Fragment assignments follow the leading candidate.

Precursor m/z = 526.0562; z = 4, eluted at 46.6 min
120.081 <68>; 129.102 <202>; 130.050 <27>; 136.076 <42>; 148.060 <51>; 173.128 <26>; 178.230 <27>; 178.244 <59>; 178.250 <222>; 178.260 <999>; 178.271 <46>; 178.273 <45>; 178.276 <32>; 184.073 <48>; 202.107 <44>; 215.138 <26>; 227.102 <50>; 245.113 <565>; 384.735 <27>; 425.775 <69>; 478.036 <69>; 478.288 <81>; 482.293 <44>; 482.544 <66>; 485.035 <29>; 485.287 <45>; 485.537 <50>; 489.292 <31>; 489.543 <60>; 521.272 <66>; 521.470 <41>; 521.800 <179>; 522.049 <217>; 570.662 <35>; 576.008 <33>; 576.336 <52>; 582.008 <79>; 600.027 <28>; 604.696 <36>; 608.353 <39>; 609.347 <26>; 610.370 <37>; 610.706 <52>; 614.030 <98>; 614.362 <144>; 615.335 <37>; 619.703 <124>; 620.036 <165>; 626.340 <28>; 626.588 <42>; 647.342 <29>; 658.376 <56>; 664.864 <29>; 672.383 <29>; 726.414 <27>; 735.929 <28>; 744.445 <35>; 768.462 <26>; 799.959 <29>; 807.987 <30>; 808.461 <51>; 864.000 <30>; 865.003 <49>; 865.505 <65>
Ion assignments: 130.050 y1-H2O; 136.076 imm. Y; 148.060 y1; 227.102 y2-H2O; 245.113 y2; 521.800 precursor-NH3(4+); 522.049 precursor-NH3(4+)+i; 582.008 b14(3+); 614.362 b10-H2O(2+); 615.335 y5; 619.703 b15(3+); 620.036 b15(3+)+i; 658.376 y16(3+); 807.987 b13(2+); 864.000 b14-NH3(2+)
Interpretation: KLERLYLSKNQLKELPE (90%)
PTMs: none
Formula: C95H161N25O28
Calculated mass: 2100.1943 Da
Intensity explained: 34%
Protein's organism: Homo sapiens
Precursor neutral mass: 2100.196 Da
Residues whose order the peaks leave open: L2-L12

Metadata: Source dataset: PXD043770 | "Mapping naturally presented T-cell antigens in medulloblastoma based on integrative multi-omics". Material from Homo sapiens was analysed. Digestion protocol: none (no protease). Which instrument and fragmentation? Orbitrap Fusion Lumos and HCD.